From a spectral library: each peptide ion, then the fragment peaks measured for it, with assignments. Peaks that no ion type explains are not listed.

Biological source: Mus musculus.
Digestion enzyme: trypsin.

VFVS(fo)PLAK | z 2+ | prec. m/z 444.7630
(120.081 100) F immonium
(129.102 23) y1-H2O
(130.087 11) y1-NH3
(147.113 17) y1
(183.149 11) internal-PL-CO
(211.143 8) internal-PL
(218.150 10) y2
(219.149 59) a2
(247.144 14) b2
(428.289 17) y4
(525.303 20) y5-H2O
(543.312 8) y5
(642.383 42) y6
(789.451 24) y7
Match confidence: high

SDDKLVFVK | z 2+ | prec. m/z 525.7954
(120.081 31) F immonium
(129.102 55) y1-H2O
(130.086 32) y1-NH3
(147.113 50) y1
(175.071 10) a2
(203.065 11) b2
(246.181 16) y2
(393.252 14) y3
(424.766 12) y7^2
(492.316 14) y4
(517.273 100) parent-NH3^2
(541.258 7) b5-H2O
(559.270 11) b5
(605.403 19) y5
(658.338 17) b6
(733.496 7) y6
(805.411 21) b7
(848.517 8) y7
Match confidence: very high